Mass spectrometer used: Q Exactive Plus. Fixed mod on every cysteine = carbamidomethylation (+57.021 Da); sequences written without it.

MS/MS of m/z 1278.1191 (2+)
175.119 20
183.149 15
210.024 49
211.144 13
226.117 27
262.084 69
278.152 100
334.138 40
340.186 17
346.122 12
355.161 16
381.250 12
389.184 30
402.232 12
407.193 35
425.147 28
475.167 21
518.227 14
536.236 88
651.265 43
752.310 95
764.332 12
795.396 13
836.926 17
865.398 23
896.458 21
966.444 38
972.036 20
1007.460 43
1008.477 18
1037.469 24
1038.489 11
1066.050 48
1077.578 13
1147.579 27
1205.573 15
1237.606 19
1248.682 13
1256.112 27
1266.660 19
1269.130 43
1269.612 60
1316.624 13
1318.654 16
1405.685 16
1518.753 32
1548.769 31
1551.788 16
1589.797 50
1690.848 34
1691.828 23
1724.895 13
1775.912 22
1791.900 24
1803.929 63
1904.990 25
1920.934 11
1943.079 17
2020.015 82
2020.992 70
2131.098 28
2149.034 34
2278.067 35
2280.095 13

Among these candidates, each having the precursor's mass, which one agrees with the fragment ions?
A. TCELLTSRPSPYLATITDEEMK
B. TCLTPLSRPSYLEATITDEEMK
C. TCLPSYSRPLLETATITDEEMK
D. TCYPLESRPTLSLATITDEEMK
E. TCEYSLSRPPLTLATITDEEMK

TCYPLESRPTLSLATITDEEMK, listed as D. Ion matches (b and y): 20 for A, 19 for B, 19 for C, 32 for D and 20 for E.

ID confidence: 99%
Peak annotations:
* 278.15 = y2 +MK
* 407.19 = y3 +E
* 536.24 = y4 +E
* 651.27 = y5 +D
* 752.31 = y6 +T
* 865.40 = y7 +I
* 966.44 = y8 +T
* 1037.47 = y9 +A
* 1237.61 = y11 +SL
* 1548.77 = y14 +PTL
* 1791.90 = y16 +SR
* 896.46 = y16^2
* 1920.93 = y17 +E
* 2131.10 = y19 +PL
* 1066.05 = y19^2
* 1147.58 = y20^2 +Y
* 262.08 = b2 +TC
* 425.15 = b3 +Y
* 764.33 = b6 +PLE
* 1007.46 = b8 +SR
* 1205.57 = b10 +PT
* 1318.65 = b11 +L
* 1405.69 = b12 +S
* 1518.75 = b13 +L
* 1589.80 = b14 +A
* 795.40 = b14^2
* 1690.85 = b15 +T
* 1803.93 = b16 +I
* 1904.99 = b17 +T
* 2020.02 = b18 +D
* 2149.03 = b19 +E
* 2278.07 = b20 +E
* 389.18 = y3-H2O
* 518.23 = y4-H2O
* 836.93 = b15-H2O^2
* 1775.91 = a16
* 1269.13 = precursor-H2O^2
* 1269.61 = precursor-NH3^2
* 183.15 = internal PL-CO
* 211.14 = internal PL
* 340.19 = internal PLE
* 346.12 = internal TDE
* 475.17 = internal TDEE
* 1008.48 = b8 M+1
* 1038.49 = y9 M+1
* 1691.83 = b15 M+1
* 2020.99 = b18 M+1